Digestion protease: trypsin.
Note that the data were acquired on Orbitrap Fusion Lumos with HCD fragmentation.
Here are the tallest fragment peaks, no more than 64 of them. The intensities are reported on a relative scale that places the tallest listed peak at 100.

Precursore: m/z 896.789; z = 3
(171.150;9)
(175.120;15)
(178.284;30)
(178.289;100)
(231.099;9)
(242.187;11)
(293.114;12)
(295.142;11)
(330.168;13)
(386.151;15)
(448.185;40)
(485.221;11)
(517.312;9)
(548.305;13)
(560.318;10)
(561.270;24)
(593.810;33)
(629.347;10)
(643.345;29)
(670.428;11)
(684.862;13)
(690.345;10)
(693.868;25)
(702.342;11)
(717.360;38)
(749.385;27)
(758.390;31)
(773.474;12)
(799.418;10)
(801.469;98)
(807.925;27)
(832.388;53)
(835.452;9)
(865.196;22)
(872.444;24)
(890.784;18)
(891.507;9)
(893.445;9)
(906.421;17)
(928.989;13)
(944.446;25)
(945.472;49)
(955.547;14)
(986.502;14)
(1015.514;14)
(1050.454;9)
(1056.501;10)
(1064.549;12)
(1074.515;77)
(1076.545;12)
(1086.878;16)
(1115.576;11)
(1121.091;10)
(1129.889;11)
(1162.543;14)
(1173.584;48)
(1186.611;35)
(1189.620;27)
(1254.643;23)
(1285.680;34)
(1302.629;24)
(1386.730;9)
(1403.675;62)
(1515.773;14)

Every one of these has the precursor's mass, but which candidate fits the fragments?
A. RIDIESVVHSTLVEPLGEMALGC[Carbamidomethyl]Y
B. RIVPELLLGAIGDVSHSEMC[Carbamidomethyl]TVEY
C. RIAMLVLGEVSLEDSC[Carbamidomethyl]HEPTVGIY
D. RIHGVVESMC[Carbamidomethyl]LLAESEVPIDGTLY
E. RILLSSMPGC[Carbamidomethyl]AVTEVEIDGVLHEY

RILLSSMPGC[Carbamidomethyl]AVTEVEIDGVLHEY, labeled E. The counts of b and y ions that match are 0 for A, 1 for B, 1 for C, 0 for D and 30 for E.

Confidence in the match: confident, 98%
Ion assignments:
m/z 448.185: y_3
m/z 561.270: y_4
m/z 717.360: y_6
m/z 832.388: y_7
m/z 945.472: y_8
m/z 1074.515: y_9
m/z 1173.584: y_10
m/z 1302.629: y_11
m/z 1403.675: y_12
m/z 702.342: y_12++
m/z 944.446: y_17++
m/z 670.428: b_6
m/z 801.469: b_7
m/z 955.547: b_9
m/z 1115.576: b_10
m/z 1186.611: b_11
m/z 593.810: b_11++
m/z 1285.680: b_12
m/z 643.345: b_12++
m/z 1386.730: b_13
m/z 693.868: b_13++
m/z 1515.773: b_14
m/z 758.390: b_14++
m/z 807.925: b_15++
m/z 872.444: b_16++
m/z 928.989: b_17++
m/z 986.502: b_18++
m/z 1064.549: b_20++
m/z 1121.091: b_21++
m/z 1189.620: b_22++
m/z 293.114: y_2-H2O
m/z 1056.501: y_9-H2O
m/z 684.862: b_13-H2O++
m/z 749.385: b_14-H2O++
m/z 799.418: b_15-NH3++
m/z 773.474: a_7
m/z 890.784: precursor-H2O+++
m/z 231.099: internal TE
m/z 330.168: internal VTE
m/z 386.151: internal PGC[Carbamidomethyl]A
m/z 485.221: internal PGC[Carbamidomethyl]AV